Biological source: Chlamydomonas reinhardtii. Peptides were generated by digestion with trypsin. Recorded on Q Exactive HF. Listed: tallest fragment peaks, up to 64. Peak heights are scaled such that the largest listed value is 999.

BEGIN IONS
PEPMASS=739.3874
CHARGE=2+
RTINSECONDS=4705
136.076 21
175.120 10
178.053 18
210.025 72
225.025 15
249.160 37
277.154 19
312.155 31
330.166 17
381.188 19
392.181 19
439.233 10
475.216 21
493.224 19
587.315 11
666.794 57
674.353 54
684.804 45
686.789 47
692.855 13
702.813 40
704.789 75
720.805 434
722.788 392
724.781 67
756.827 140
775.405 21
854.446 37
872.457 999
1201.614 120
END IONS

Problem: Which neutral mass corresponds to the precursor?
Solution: The calculation (m/z − 1.00728) × 2 returns 1476.760 Da.

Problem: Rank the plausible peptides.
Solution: {"YLDTLPTSGNALGR": "high, 99%"}

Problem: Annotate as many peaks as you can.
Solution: 136.08 immonium Y; 175.12 y(1); 249.16 a(2); 277.15 b(2); 312.16 int LDT-18; 330.17 int LDT; 392.18 b(3); 475.22 b(4)-18; 493.22 b(4); 674.35 y(7); 775.41 y(8); 854.45 y(9)-18; 872.46 y(9); 1201.61 y(12)

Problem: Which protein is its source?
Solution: fumarate hydratase (CHLRE_06g254400v5, A8HYA9), residues 301 to 314.

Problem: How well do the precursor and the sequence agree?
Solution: m/z (calc) = 739.3859; error = +2.0 ppm.

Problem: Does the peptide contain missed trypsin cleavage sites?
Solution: No missed sites.